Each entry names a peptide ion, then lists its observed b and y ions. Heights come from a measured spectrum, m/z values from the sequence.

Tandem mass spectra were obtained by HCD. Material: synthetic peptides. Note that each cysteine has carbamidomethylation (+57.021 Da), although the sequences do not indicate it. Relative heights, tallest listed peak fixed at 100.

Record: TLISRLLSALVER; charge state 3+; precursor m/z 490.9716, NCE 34
175.1190 9 y1
202.1186 1 y3 2+
215.1390 17 b2
258.6606 1 y4 2+
286.1818 1 b5 2+
294.1792 1 y5 2+
304.1616 3 y2
328.2231 1 b3
342.7238 1 b6 2+
399.2658 1 b7 2+
403.2299 6 y3
415.2551 1 b4
516.3140 4 y4
528.8298 1 y9 2+
571.3562 2 b5
572.3458 25 y10 2+
587.3511 3 y5
628.8879 100 y11 2+
674.3832 7 y6
684.4403 2 b6
685.4299 8 y12 2+
787.4672 1 y7
797.5244 1 b7
884.5564 1 b8
900.5513 1 y8
955.5935 1 b9
1068.6776 1 b10

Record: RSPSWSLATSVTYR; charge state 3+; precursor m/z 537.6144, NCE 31
175.1190 28 y1
338.1823 13 y2
428.2252 14 b4
439.2299 27 y3
538.2984 100 y4
614.3045 20 b5
625.3304 49 y5
637.3304 7 b12 2+
701.3365 67 b6
726.3781 75 y6
797.4152 52 y7
814.4206 36 b7
885.4577 14 b8
910.4993 6 y8

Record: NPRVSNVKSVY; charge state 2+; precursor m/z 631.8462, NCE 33
182.0812 35 y1
281.1496 7 y2
334.6774 5 b6 2+
368.2041 5 b3
384.2116 4 b7 2+
448.2591 12 b8 2+
467.2725 5 b4
491.7751 82 b9 2+
496.2766 9 y4
541.3093 32 b10 2+
554.3045 7 b5
574.8248 3 y10 2+
668.3475 33 b6
767.4158 100 b7
895.5108 53 b8
982.5428 7 b9

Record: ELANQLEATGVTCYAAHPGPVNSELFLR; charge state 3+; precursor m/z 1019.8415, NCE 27
175.1190 2 y1
243.1339 9 b2
288.2030 1 y2
428.2140 9 b4
548.3555 1 y4
556.2725 16 b5
614.8379 6 y11 2+
669.3566 11 b6
683.3673 3 y12 2+
718.8859 3 y13 2+
754.4044 5 y14 2+
798.3992 4 b7
835.9361 4 y15 2+
869.4363 3 b8
915.9514 6 y16 2+
966.4753 32 y17 2+
970.4840 3 b9
1016.0095 11 y18 2+
1044.5201 59 y19 2+
1074.5942 1 y9
1095.0441 62 y20 2+
1130.5626 69 y21 2+
1195.0839 100 y22 2+
1228.6685 45 y11
1251.6260 54 y23 2+
1315.6552 12 y24 2+
1365.7274 7 y12
1372.6766 9 y25 2+
1408.1952 8 y26 2+
1436.7645 2 y13

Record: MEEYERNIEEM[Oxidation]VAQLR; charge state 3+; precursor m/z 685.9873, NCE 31
175.1190 33 y1
261.0904 72 b2
288.2030 11 y2
367.2049 4 y6 2+
390.1329 20 b3
416.2616 21 y3
476.6951 13 b7 2+
487.2987 76 y4
533.2371 4 b8 2+
586.3671 54 y5
597.7584 4 b9 2+
662.2797 7 b10 2+
687.8616 14 y11 2+
733.4025 19 y6
752.3828 23 y12 2+
833.9145 48 y13 2+
838.3400 5 b6
862.4451 22 y7
898.4358 100 y14 2+
952.3829 26 b7
962.9571 56 y15 2+
991.4877 17 y8
1065.4669 10 b8
1194.5095 16 b9
1323.5521 7 b10

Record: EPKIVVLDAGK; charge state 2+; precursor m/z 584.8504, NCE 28
147.1128 24 y1
204.1343 31 y2
227.1026 3 b2
275.1714 74 y3
355.1976 3 b3
390.1983 20 y4
468.2816 7 b4
471.8028 51 y9 2+
503.2824 35 y5
520.3292 62 y10 2+
602.3508 47 y6
701.4192 100 y7
814.5033 51 y8
894.5295 3 b8
942.5983 12 y9
1022.5881 3 b10

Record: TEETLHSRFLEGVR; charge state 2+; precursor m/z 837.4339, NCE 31
175.1190 70 y1
231.0975 19 b2
331.2088 100 y3
360.1401 11 b3
460.2514 4 y4
461.1878 10 b4
550.8016 9 y9 2+
573.3355 6 y5
607.3436 10 y10 2+
657.8675 79 y11 2+
672.3331 6 b11 2+
700.8439 20 b12 2+
711.3308 12 b6
720.4039 17 y6
722.3888 86 y12 2+
750.3781 8 b13 2+
786.9101 4 y13 2+
954.4639 7 b8
963.5370 5 y8
1100.5959 4 y9
1214.6165 4 b10
1343.6591 47 b11
1400.6804 4 b12
1499.7489 21 b13

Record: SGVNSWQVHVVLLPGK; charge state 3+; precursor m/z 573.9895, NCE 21
145.0608 10 b2
147.1128 5 y1
244.1292 24 b3
301.1870 13 y3
358.1721 6 b4
431.7791 3 y8 2+
445.2041 3 b5
481.3133 5 y9 2+
545.3426 10 y10 2+
626.4236 3 y6
638.3823 31 y11 2+
653.8488 2 b12 2+
681.8983 38 y12 2+
738.9197 100 y13 2+
788.4539 9 y14 2+
816.9647 3 y15 2+

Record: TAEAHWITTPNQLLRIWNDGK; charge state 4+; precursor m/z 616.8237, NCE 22
173.0921 30 b2
204.1343 6 y2
302.1347 2 b3
348.6586 4 b6 2+
405.2007 5 b7 2+
455.7245 6 b8 2+
485.2685 40 y12 3+
501.2800 1 y8 2+
506.2484 6 b9 2+
510.2307 3 b5
518.9511 7 y13 3+
552.6337 2 y14 3+
557.8220 2 y9 2+
621.8513 3 y10 2+
652.3548 1 y16 3+
675.8255 1 b12 2+
678.8727 4 y11 2+
696.3100 5 b6
698.0411 4 y17 3+
721.7201 14 y18 3+
727.3992 76 y12 2+
732.3675 2 y6
754.3869 1 b19 3+
764.7343 100 y19 3+
777.9230 16 y13 2+
788.4133 28 y20 3+
809.3940 6 b7
828.4468 28 y14 2+
884.9888 4 y15 2+
910.4418 4 b8
978.0285 2 y16 2+
1011.4894 5 b9

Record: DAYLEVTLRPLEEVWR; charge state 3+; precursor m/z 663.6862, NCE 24
175.1190 1 y1
187.0713 12 b2
350.1347 40 b3
460.2667 1 y3
463.2187 10 b4
464.7480 4 y7 2+
531.2849 6 b9 2+
542.7985 11 y8 2+
589.3093 2 y4
592.2613 8 b5
599.3406 16 y9 2+
649.8644 38 y10 2+
691.3297 3 b6
699.3986 51 y11 2+
718.3519 1 y5
763.9199 100 y12 2+
792.3774 1 b7
820.4620 78 y13 2+
831.4359 1 y6
901.9936 32 y14 2+
905.4615 1 b8
928.4887 16 y7
1061.5626 1 b9

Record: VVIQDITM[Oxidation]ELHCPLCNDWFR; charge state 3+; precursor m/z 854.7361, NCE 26
175.1190 7 y1
199.1441 73 b2
312.2282 16 b3
440.2867 5 b4
508.2667 10 y3
554.2557 2 y8 2+
555.3137 8 b5
634.2710 2 y9 2+
668.3978 2 b6
702.8004 12 y10 2+
737.3365 2 y5
759.3425 6 y11 2+
823.8638 6 y12 2+
833.4206 4 b14 2+
897.3672 19 y6
897.3815 19 y13 2+
947.9053 44 y14 2+
1004.4473 31 y15 2+
1045.5234 2 b9
1061.9608 100 y16 2+
1107.5040 16 y8
1125.9901 66 y17 2+
1182.5321 81 y18 2+
1232.0663 5 y19 2+
1267.5347 9 y9
1404.5936 3 y10

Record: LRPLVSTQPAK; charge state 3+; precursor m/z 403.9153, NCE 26
147.1128 7 y1
158.1050 1 y3 2+
218.1499 5 y2
222.1343 1 y4 2+
240.6683 1 b4 2+
270.1924 7 b2
272.6581 3 y5 2+
290.2025 9 b5 2+
315.2027 49 y3
316.1741 3 y6 2+
333.7185 5 b6 2+
367.2452 2 b3
443.2613 6 y4
448.2716 1 b8 2+
470.7767 1 y9 2+
480.3293 100 b4
544.3090 16 y5
548.8273 1 y10 2+
579.3977 30 b5
631.3409 59 y6
666.4297 6 b6
730.4094 3 y7
767.4774 2 b7
895.5359 1 b8

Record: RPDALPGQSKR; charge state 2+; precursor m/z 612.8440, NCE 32
175.1190 100 y1
254.1611 45 b2
303.2139 15 y2
369.1881 88 b3
553.3093 15 b5
672.3787 26 y6
856.4999 99 y8
971.5269 27 y9
1050.5691 43 b10
1068.5796 40 y10